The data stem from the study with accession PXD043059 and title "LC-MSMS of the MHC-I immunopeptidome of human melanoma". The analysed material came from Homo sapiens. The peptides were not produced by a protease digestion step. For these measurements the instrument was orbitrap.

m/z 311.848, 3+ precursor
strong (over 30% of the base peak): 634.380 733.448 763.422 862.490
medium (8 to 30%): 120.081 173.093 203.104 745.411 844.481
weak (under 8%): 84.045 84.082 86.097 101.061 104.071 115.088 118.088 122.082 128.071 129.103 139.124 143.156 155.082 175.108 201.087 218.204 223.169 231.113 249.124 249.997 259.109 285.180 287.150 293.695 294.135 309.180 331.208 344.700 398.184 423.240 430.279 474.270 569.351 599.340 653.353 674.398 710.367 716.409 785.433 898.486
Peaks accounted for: y1 +V (118.088), y2 +G (175.108), y3 +R (331.208), y4 +V (430.279), y5^2 +R (293.695), y6 +F (733.448), y7 +E (862.490), b2 +AE (201.087), y5-17 (569.351), y5-17^2 (285.180), y7-18 (844.481), y7-17^2 (423.240), a2 (173.093), immonium E-18 (84.045), immonium F (120.081)
Best hit: AEFRVRGV
Confidence: 0.99
Mods: none; Chemical formula: C41H68N14O11; Share of listed intensity explained: 62%; Protein: Pyruvate carboxylase, mitochondrial (PC, P11498); Measured neutral mass: 932.522 Da